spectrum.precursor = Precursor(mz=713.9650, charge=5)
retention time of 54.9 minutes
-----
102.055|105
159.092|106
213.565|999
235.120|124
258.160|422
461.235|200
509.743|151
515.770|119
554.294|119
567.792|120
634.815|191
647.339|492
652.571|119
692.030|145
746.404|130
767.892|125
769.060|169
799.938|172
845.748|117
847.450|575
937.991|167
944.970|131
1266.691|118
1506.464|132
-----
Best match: WVDHKPASNVQTETVM(ox)QPHVPHAITVSVANEK
Est. probability: 0.90
Competing matches: -
Monoisotopic mass: 3564.7784 Da | Source protein: Kinesin-like protein KIF23 (Kif23, E9Q5G3) | Observed mass: 3564.789 Da
Assignments:
- 102.055: imm E
- 159.092: imm W
- 235.120: internal PH
- 258.160: a2
- 461.235: y4
- 509.743: b9-NH3^2
- 567.792: b10^2
- 647.339: y6
- 692.030: y19^3
- 746.404: y7
- 799.938: y15^2
- 845.748: b22^3
- 847.450: y8

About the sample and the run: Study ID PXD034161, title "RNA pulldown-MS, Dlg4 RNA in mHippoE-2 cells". The sample was prepared from Mus musculus. Sample details: strain: mHippoE-2; material: hippocampal cell line lysate; extract: RNA pulldown, streptavidin-agarose, biotin elution. Digestion of the proteins employed trypsin. The instrument in this experiment was Q Exactive HF.